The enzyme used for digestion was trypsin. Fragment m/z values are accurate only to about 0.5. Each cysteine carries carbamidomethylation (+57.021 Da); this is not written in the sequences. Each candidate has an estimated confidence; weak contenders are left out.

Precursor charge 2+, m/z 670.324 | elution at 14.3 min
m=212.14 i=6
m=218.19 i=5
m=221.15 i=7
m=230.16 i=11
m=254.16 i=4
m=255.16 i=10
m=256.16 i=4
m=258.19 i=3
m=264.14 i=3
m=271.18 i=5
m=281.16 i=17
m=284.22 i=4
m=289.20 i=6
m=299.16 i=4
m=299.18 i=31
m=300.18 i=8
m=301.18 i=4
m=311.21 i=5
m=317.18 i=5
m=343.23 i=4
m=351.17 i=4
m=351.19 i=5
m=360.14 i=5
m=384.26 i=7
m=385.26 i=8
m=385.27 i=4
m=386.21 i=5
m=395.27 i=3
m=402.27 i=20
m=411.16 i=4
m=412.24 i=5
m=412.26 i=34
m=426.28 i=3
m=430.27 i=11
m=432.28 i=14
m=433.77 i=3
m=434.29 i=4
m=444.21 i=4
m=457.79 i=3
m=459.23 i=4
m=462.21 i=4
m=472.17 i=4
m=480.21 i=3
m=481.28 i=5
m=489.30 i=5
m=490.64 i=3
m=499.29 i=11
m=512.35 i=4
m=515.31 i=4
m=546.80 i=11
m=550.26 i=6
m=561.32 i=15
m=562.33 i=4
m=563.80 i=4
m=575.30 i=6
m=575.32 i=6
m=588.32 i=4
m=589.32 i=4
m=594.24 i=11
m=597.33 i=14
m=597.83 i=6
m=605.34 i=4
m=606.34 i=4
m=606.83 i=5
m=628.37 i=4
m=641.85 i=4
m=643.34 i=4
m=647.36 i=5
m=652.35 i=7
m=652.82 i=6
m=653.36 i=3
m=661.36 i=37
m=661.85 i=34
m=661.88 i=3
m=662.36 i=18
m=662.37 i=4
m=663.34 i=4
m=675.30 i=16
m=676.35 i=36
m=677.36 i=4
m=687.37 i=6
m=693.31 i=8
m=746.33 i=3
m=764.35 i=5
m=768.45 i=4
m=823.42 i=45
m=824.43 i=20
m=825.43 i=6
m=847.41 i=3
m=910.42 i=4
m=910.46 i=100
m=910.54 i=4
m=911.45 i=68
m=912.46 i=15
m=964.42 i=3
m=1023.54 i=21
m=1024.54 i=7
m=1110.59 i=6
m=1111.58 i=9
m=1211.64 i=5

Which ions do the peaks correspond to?
y8 = 910.46 | y7 = 823.42 | parent-H2O^2 = 661.36 | y6 = 676.35 | b5-H2O or y7^2 = 412.26 | b4-H2O or y3-H2O = 299.18 | y9 = 1023.54 | a5 = 402.27 | y7+i = 824.43 | y5 = 561.32 | y4 = 432.28 | y11-H2O^2 = 597.33 | b5 = 430.27 | y10-H2O^2 = 546.80 | b6-H2O = 499.29 | b3 = 230.16 | y9+i = 1024.54 | y10 = 1110.59 | a4 = 289.20 | b3-H2O = 212.14 | y11 = 1211.64 | y2 = 218.19 | a6 = 489.30 | y6+i = 677.36 | y5+i = 562.33

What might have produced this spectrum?
GATSISFDEDVAK, confident